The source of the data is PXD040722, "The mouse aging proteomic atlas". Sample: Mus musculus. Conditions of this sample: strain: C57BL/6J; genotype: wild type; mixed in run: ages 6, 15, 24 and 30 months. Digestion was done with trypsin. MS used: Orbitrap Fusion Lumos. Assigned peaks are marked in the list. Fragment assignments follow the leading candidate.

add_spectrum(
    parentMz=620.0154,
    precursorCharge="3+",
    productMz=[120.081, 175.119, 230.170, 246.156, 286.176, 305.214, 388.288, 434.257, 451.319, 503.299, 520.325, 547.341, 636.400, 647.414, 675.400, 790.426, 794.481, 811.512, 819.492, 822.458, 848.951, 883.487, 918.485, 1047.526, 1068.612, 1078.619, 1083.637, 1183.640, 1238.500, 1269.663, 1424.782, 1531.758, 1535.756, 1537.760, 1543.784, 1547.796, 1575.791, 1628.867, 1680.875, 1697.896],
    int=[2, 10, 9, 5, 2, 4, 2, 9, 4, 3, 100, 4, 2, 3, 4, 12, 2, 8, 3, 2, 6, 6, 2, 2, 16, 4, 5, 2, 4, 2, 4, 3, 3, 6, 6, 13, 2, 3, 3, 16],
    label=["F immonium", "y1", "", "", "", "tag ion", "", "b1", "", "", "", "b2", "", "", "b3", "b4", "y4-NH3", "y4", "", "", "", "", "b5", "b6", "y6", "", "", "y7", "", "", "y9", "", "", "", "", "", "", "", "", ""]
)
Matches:
1. [TMTpro]-ELQDQEFGK[TMTpro]R, 99%
Modifications: a TMTpro tag on the N-terminus and a TMTpro tag on K9
Elemental formula: C69[13C]14H134N18[15N]4O25
Calculated mass: 1857.0242 Da
Cleavages seen: 7 of 9
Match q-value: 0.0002
Species: Mus musculus